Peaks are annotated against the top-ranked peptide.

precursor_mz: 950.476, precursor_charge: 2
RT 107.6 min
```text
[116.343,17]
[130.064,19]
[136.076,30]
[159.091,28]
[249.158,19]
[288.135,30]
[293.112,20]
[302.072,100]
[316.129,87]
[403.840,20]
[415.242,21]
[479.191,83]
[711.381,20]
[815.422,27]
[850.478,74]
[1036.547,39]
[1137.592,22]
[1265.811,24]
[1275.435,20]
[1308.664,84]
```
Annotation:
* 316.129 = b2
* 1308.664 = y12
* 479.191 = b3
* 850.478 = y8
* 1036.547 = y9
* 136.076 = Y immonium
* 288.135 = a2
* 159.091 = W immonium
* 1137.592 = y10
* 711.381 = y13++
* 293.112 = internal-EY
Top candidate: WEYIGNTWGSGFLITR
Assignment confidence: high, 90%
Close rivals: -
PTMs: none | Explained intensity: 66% | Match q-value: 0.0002 | Precursor neutral mass: 1898.937 Da | Order taken from the database: W1-E2, G5-N6, G9-R16

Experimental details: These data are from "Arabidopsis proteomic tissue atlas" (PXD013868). Species of origin: Arabidopsis thaliana. Sample details: strain: Columbia-0; genotype: wild type. The protease used was trypsin. Instrument used: Q Exactive HF. Fragmentation used: HCD.